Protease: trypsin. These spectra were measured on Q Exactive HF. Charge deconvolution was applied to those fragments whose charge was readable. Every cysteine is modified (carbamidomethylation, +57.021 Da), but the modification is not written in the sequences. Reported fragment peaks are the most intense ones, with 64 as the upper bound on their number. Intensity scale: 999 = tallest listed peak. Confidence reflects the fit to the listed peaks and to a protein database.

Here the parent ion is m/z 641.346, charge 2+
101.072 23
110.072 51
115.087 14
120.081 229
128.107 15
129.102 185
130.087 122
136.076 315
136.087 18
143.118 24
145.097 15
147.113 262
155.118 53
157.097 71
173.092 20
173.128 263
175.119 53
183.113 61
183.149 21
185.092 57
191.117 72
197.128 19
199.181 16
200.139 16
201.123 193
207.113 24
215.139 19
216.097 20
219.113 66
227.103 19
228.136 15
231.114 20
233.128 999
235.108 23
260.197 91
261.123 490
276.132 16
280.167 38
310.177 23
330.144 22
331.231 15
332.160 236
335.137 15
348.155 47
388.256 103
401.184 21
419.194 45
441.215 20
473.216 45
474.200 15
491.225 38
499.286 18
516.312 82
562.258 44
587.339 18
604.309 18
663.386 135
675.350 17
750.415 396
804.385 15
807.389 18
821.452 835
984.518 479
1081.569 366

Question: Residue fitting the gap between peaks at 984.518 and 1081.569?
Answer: The gap amounts to 97.051; the matching residue is proline (P) at residue mass 97.053.

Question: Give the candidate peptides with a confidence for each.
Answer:
- LSPYASFQGAIK [99%]

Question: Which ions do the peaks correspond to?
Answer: 147.11 [y(1) +K] | 260.20 [y(2) +I] | 331.23 [y(3) +A] | 388.26 [y(4) +G] | 516.31 [y(5) +Q] | 663.39 [y(6) +F] | 750.42 [y(7) +S] | 821.45 [y(8) +A] | 984.52 [y(9) +Y] | 1081.57 [y(10) +P] | 201.12 [b(2) +LS] | 129.10 [y(1)-H2O] | 130.09 [y(1)-NH3] | 499.29 [y(5)-NH3] | 183.11 [b(2)-H2O] | 280.17 [b(3)-H2O] | 173.13 [a(2)] | 157.10 [int. SP-CO] | 185.09 [int. SP] | 207.11 [int. YA-CO] | 233.13 [int. PY-CO] | 235.11 [int. YA] | 261.12 [int. PY] | 276.13 [int. FQ] | 330.14 [int. SPY-H2O] | 332.16 [int. PYA] | 348.16 [int. SPY] | 419.19 [int. SPYA] | 101.07 [imm. Q] | 120.08 [imm. F] | 136.08 [imm. Y]

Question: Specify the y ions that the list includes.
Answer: y1, y2, y3, y4, y5, y6, y7, y8, y9 and y10.

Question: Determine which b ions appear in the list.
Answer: b2.